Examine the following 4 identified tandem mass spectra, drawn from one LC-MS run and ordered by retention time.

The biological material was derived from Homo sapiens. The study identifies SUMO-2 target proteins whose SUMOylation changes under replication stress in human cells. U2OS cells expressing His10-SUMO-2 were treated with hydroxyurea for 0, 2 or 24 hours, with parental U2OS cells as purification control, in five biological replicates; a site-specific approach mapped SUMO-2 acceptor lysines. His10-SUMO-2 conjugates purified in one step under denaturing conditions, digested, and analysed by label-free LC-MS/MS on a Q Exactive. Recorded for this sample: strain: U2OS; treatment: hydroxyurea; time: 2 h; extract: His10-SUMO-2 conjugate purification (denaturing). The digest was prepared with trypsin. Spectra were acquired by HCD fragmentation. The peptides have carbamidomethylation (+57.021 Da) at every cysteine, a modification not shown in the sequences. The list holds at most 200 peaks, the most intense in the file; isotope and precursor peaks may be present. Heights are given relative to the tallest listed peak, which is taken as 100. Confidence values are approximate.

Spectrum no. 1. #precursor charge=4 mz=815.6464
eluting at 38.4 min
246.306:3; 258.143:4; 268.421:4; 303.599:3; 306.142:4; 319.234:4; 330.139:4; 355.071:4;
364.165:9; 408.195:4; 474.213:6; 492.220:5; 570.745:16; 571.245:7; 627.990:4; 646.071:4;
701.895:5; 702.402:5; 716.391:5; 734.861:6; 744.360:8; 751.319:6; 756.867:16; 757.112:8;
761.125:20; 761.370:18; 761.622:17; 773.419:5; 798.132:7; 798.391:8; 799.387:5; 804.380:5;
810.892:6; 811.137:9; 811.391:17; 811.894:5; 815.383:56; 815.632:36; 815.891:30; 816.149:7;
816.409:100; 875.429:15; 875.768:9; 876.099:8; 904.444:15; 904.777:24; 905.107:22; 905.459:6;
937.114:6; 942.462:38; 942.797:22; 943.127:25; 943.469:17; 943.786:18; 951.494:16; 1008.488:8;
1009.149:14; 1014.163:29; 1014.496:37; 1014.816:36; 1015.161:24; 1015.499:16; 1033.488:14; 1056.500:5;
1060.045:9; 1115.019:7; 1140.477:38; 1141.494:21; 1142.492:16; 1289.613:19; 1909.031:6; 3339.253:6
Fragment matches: 364.165 is y3 | 492.220 is y4 | 751.319 is y6 | 1140.477 is y9 | 570.745 is y9 2+ | 875.429 is y22 3+ | 904.444 is y23 3+ | 942.462 is y24 3+ | 1014.163 is y26 3+ | 306.142 is b3 | 1060.045 is b19 2+ | 474.213 is y4-H2O | 810.892 is p-H2O 4+ | 811.137 is p-NH3 4+ | 258.143 is int. SGL | 330.139 is int. SQN | 571.245 is y9 2+ 13C | 811.391 is p-NH3 4+ 13C | 875.768 is y22 3+ 13C | 876.099 is y22 3+ 13C2 | 904.777 is y23 3+ 13C | 905.107 is y23 3+ 13C2 | 942.797 is y24 3+ 13C | 943.127 is y24 3+ 13C2 | 943.469 is y24 3+ 13C3 | 1014.496 is y26 3+ 13C
Ranked matches:
1) AFSQNSGLINHQRIHTGEKPYECVQCGK as its M+1 isotope - 0.90
Calculated mass: 3257.5458 Da
Order not shown by the fragments: A1-F2, G7-K19, P20-E22, C23-V24, C26-K28

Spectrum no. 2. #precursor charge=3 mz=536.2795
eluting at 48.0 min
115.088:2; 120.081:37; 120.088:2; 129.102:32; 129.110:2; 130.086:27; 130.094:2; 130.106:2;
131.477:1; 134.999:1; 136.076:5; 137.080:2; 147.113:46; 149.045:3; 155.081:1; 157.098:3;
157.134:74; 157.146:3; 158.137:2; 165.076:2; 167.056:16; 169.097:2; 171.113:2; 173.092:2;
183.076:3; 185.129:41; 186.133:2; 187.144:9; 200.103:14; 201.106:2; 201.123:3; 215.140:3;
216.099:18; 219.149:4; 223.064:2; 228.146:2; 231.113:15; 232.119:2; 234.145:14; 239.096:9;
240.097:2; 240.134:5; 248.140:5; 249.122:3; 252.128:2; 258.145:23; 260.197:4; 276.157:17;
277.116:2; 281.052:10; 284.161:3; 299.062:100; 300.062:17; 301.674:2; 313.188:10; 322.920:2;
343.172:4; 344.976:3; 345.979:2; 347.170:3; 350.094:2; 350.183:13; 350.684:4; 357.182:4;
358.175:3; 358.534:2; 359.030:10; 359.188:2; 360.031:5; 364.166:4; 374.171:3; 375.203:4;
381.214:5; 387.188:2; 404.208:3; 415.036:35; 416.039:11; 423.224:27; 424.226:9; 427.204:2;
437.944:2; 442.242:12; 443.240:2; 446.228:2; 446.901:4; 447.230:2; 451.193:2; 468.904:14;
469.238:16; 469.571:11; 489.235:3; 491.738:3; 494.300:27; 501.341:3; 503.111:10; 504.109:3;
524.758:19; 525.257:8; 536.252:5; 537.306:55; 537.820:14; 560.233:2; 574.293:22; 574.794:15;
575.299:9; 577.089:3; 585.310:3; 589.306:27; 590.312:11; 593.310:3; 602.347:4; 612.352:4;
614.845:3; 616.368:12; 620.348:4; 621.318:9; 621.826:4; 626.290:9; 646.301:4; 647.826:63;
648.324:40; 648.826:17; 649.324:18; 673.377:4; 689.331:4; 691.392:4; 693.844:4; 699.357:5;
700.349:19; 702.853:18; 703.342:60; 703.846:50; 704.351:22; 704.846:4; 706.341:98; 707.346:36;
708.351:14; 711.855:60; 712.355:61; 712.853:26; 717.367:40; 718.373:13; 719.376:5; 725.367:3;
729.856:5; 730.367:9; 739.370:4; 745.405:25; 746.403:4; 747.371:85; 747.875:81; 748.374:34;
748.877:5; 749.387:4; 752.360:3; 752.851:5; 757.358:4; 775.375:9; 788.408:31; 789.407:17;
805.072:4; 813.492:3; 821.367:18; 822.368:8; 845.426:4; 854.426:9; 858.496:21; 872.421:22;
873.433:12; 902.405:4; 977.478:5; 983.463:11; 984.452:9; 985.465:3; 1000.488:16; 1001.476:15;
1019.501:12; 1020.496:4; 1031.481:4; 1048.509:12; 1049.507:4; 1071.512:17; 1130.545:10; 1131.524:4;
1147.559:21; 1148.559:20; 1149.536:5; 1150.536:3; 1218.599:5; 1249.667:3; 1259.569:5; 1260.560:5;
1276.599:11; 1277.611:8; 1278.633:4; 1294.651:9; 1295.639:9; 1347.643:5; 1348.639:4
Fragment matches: 147.113 is y1 | 276.157 is y2 | 423.224 is y3 | 706.341 is y6 | 821.367 is y7 | 977.478 is y8 | 489.235 is y8 2+ | 1048.509 is y9 | 524.758 is y9 2+ | 574.293 is y10 2+ | 1294.651 is y11 | 647.826 is y11 2+ | 711.855 is y12 2+ | 747.371 is y13 2+ | 185.129 is b2 | 313.188 is b3 | 129.102 is y1-H2O | 130.086 is y1-NH3 | 258.145 is y2-H2O | 1031.481 is y9-NH3 | 1130.545 is y10-NH3 | 702.853 is y12-H2O 2+ | 703.342 is y12-NH3 2+ | 442.242 is b4-H2O | 612.352 is b6-H2O | 157.134 is a2 | 155.081 is int. GP | 171.113 is int. VA | 200.103 is int. AQ | 228.146 is int. AR | 249.122 is int. EF-CO | 277.116 is int. EF | 343.172 is int. ARN[Deamidated] | 347.170 is int. AQF | 374.171 is int. PEF | 375.203 is int. QFV | 120.081 is Imm-F | 158.137 is a2 13C | 186.133 is b2 13C | 201.106 is int. AQ 13C | 424.226 is y3 13C | 525.257 is y9 2+ 13C | 574.794 is y10 2+ 13C | 575.299 is y10 2+ 13C2 | 648.324 is y11 2+ 13C | 648.826 is y11 2+ 13C2 | 649.324 is y11 2+ 13C3 | 703.846 is y12-NH3 2+ 13C | 704.351 is y12-NH3 2+ 13C2 | 707.346 is y6 13C | 708.351 is y6 13C2 | 712.355 is y12 2+ 13C | 712.853 is y12 2+ 13C2 | 747.875 is y13 2+ 13C | 748.374 is y13 2+ 13C2 | 748.877 is y13 2+ 13C3 | 822.368 is y7 13C | 1049.507 is y9 13C
Ranked matches:
1) LAQFVARN[Deamidated]GPEFEK - 0.99
Calculated mass: 1605.8151 Da
Order not shown by the fragments: G9-E11

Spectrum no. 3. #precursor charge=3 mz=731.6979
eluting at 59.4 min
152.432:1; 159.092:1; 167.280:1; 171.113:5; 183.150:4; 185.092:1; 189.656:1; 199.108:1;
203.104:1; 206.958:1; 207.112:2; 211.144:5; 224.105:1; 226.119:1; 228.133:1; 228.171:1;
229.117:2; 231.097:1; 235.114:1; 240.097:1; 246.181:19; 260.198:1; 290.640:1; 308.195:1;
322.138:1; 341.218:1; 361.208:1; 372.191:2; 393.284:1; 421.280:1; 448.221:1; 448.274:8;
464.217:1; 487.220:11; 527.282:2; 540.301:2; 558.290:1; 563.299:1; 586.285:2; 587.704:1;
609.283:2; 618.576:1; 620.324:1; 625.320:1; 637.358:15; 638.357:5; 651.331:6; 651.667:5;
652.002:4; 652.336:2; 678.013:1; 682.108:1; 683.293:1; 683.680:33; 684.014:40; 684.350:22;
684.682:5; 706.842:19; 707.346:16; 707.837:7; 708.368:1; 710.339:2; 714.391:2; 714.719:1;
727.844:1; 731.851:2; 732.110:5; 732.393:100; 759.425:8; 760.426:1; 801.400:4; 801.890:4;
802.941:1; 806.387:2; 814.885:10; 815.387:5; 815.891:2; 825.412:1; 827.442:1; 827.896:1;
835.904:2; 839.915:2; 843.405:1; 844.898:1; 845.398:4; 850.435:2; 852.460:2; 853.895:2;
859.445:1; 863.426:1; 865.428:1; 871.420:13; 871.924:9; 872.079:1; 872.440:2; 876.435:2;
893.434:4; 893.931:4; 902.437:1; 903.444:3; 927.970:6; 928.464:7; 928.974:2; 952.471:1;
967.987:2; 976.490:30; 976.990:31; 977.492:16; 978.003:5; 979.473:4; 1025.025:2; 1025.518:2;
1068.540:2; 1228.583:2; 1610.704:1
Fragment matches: 246.181 is y2 | 448.274 is y4 | 563.299 is y5 | 801.400 is y7 | 625.320 is y10 2+ | 706.842 is y11 2+ | 814.885 is y13 2+ | 871.420 is y14 2+ | 927.970 is y15 2+ | 976.490 is y16 2+ | 651.331 is y16 3+ | 1025.025 is y17 2+ | 683.680 is y17 3+ | 228.171 is y2-H2O | 967.987 is y16-NH3 2+ | 224.105 is b2-H2O | 308.195 is int. PPL | 421.280 is int. PPLI | 540.301 is int. PLITD | 637.358 is int. PPLITD | 638.357 is int. PPLITD 13C | 651.667 is y16 3+ 13C | 652.002 is y16 3+ 13C2 | 652.336 is y16 3+ 13C3 | 684.014 is y17 3+ 13C | 684.350 is y17 3+ 13C2 | 684.682 is y17 3+ 13C3 | 707.346 is y11 2+ 13C | 815.387 is y13 2+ 13C | 815.891 is y13 2+ 13C2 | 871.924 is y14 2+ 13C | 928.464 is y15 2+ 13C | 976.990 is y16 2+ 13C | 977.492 is y16 2+ 13C2 | 1025.518 is y17 2+ 13C
Ranked matches:
1) [Carbamyl]-TPPLITDYREYHTDTTVK - 0.99
Calculated mass: 2192.0750 Da
Order not shown by the fragments: T6-D7, R9-Y11, H12-T13, V17-K18

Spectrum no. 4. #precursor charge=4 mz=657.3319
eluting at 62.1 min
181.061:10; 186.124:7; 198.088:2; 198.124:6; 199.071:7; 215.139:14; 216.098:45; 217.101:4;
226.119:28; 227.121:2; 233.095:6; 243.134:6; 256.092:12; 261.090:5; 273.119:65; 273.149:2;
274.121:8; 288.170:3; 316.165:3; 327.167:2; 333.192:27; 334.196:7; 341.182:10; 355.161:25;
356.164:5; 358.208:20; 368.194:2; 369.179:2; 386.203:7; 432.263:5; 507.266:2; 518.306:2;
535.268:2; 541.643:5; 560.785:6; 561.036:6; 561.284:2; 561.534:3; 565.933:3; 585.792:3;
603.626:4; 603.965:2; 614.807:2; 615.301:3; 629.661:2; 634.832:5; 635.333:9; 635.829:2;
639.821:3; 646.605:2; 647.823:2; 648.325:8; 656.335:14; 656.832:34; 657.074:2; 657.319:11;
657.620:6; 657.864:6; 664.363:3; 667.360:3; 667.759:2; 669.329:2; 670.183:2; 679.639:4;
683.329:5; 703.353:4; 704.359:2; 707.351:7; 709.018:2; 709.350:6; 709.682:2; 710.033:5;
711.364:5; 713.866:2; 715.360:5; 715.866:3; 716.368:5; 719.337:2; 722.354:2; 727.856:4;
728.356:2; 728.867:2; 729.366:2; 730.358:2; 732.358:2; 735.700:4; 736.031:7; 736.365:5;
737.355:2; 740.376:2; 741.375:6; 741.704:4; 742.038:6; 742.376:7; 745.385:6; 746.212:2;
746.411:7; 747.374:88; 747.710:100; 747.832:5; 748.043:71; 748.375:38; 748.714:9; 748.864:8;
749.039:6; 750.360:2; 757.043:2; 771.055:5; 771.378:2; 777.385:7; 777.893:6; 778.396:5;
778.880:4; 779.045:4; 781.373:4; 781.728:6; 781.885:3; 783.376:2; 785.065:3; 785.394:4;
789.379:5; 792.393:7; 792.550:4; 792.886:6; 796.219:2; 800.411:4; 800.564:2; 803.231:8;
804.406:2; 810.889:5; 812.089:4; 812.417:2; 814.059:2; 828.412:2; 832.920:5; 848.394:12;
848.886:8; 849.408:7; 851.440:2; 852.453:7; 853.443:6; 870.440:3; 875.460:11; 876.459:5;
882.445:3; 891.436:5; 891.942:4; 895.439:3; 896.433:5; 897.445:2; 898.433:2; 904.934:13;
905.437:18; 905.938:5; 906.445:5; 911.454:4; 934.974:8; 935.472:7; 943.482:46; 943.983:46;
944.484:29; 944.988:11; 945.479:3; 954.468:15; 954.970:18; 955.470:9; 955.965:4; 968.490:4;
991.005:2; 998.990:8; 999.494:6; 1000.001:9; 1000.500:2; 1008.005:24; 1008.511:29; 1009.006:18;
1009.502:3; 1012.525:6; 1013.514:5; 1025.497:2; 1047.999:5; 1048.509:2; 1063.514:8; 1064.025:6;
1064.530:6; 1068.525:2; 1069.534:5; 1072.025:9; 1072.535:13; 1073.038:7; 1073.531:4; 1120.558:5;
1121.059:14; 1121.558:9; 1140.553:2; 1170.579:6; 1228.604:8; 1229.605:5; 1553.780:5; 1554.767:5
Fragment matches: 333.192 is y2 | 432.263 is y3 | 746.411 is y6 | 875.460 is y7 | 1012.525 is y8 | 1228.604 is y10 | 614.807 is y10 2+ | 851.440 is y14 2+ | 943.482 is y16 2+ | 1008.005 is y17 2+ | 1072.025 is y18 2+ | 1120.558 is y19 2+ | 747.374 is y19 3+ | 785.065 is y20 3+ | 216.098 is b2 | 273.119 is b3 | 386.203 is b4 | 316.165 is y2-NH3 | 934.974 is y16-NH3 2+ | 998.990 is y17-H2O 2+ | 1063.514 is y18-NH3 2+ | 198.088 is b2-H2O | 199.071 is b2-NH3 | 256.092 is b3-NH3 | 368.194 is b4-H2O | 369.179 is b4-NH3 | 722.354 is b7-H2O | 358.208 is a4 | 198.124 is int. PQ-CO | 226.119 is int. PQ | 355.161 is int. PQE | 217.101 is b2 13C | 227.121 is int. PQ 13C | 274.121 is b3 13C | 334.196 is y2 13C | 356.164 is int. PQE 13C | 747.710 is y19 3+ 13C | 748.043 is y19 3+ 13C2 | 748.375 is y19 3+ 13C3 | 785.394 is y20 3+ 13C | 876.459 is y7 13C | 935.472 is y16-NH3 2+ 13C | 943.983 is y16 2+ 13C | 944.484 is y16 2+ 13C2 | 944.988 is y16 2+ 13C3 | 999.494 is y17-H2O 2+ 13C | 1000.001 is y17-H2O 2+ 13C2 | 1000.500 is y17-H2O 2+ 13C3 | 1008.511 is y17 2+ 13C | 1009.006 is y17 2+ 13C2 | 1009.502 is y17 2+ 13C3 | 1064.025 is y18-NH3 2+ 13C | 1064.530 is y18-NH3 2+ 13C2 | 1072.535 is y18 2+ 13C | 1073.038 is y18 2+ 13C2 | 1073.531 is y18 2+ 13C3 | 1121.059 is y19 2+ 13C | 1121.558 is y19 2+ 13C2 | 1229.605 is y10 13C
Ranked matches:
1) SQGLPQEPSFRGISEHESNLVWK as its M+1 isotope - 0.90
Calculated mass: 2624.2983 Da
Order not shown by the fragments: S1-Q2, P8-S9, F10-I13, S14-E15, S18-L20, W22-K23